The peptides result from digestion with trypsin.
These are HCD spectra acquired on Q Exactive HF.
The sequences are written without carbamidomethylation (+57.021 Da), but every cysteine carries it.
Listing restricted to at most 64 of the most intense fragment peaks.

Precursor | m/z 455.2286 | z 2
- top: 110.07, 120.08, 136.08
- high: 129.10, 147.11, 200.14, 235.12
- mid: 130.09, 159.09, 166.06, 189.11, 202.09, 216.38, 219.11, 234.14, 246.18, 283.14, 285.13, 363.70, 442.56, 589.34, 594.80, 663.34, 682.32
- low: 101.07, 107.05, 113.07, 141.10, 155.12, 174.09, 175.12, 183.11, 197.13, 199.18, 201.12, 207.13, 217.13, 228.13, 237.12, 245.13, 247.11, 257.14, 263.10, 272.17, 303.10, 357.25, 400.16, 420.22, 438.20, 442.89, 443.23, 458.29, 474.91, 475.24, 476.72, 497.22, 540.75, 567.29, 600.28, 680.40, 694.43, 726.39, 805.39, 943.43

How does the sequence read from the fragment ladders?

The precursor ion (m/z 455.2286, charge 2+) has a neutral mass of 908.443 Da.

In the y series, reading runs from the C-terminus and begins at water plus a proton (19.018):
y1 147.11: +128.09 = K
y2 234.14: +87.03 = S
y3 420.22: +186.08 = W
y4 567.29: +147.07 = F
y5 682.32: +115.03 = D
Gap from the last y ion to MH+: 227.13 = a gap that fits A + R, or L/I + N, or Q + V (order open)

From these steps alone: [227.13]DFWSK.

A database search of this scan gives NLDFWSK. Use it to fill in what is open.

227.13 = NL (calculated 227.127)
Calculated mass 908.439 Da; observed 908.443 Da.

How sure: 99%
Explained peaks:
- imm(F), 120.08
- y1-H2O, 129.10
- y1-NH3, 130.09
- y1, 147.11
- imm(W), 159.09
- a2, 200.14
- b2, 228.13
- y2, 234.14
- y3, 420.22
- y4, 567.29
- y5, 682.32